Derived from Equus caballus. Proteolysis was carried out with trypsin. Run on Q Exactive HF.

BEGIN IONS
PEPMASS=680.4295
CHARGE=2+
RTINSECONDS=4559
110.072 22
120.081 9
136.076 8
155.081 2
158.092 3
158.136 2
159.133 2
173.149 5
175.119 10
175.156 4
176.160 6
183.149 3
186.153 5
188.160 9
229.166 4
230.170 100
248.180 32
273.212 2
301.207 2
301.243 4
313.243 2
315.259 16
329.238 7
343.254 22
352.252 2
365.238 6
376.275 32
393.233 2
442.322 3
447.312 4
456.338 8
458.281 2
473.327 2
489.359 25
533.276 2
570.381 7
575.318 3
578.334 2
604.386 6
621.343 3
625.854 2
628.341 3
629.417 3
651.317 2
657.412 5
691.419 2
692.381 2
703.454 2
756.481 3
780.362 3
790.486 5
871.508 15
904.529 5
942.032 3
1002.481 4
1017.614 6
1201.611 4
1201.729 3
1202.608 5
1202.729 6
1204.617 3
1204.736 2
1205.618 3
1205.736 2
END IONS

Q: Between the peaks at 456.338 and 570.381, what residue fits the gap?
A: They sit 114.043 apart, and that matches asparagine (N) (residue mass 114.043).

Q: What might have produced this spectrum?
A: (tmt)-IINSVDIK(tmt)
Confidence in the match: confident, 99%
Other possibilities: none

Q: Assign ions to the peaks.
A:
ion	m/z
tag ion	230.170
y1	376.275
y2	489.359
b1	343.254
a1	315.259
b6	871.508
b2	456.338
b3	570.381
y7	1017.614
y3	604.386
b4	657.412
y6	904.529
y5	790.486
b5	756.481
a4	629.417
y4	703.454
Probable co-eluting peptide: (tmt)-YEEEIK(tmt)VLSDK(tmt), charge 3, m/z 680.73; its peaks: y3 578.334, b3 651.317, y4 691.419, b4 780.362